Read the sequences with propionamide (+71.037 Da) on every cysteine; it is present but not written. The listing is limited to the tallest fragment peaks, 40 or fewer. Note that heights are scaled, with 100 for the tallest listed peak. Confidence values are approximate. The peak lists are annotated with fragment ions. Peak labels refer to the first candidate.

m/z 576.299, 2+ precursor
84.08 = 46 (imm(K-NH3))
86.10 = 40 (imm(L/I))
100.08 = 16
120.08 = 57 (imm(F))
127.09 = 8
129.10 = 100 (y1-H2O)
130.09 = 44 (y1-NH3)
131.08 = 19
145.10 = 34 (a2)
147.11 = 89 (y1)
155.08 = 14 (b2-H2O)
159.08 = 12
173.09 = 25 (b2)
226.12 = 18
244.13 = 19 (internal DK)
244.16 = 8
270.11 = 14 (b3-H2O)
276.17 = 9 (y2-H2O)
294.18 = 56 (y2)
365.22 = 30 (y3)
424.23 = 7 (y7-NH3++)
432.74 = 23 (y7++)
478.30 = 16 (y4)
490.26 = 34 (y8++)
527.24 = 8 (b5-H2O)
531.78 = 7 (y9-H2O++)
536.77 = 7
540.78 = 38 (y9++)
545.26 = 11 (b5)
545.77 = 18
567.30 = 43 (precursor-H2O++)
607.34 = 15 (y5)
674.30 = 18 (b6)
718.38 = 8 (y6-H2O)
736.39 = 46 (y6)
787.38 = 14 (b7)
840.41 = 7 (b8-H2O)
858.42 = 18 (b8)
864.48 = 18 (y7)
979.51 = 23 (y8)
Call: ATDKEEIAFK, 0.99
Modified residues: none | Elemental formula: C51H82N12O18 | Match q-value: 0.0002 | Source protein: Malate dehydrogenase, cytoplasmic (MDH1, Q3T145) | Protein positions: 70-79 | Cleavage: one end was not made by the enzyme | Residues the ladder does not order: none

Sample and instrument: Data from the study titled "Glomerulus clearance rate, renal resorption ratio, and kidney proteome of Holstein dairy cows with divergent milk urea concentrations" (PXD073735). The sample derives from Bos taurus. Sample conditions: strain: German Holstein; material: kidney cortex and medulla; medium: total mixed ration, 15% crude protein. The digestion used trypsin. Instrument of acquisition: Q Exactive HF.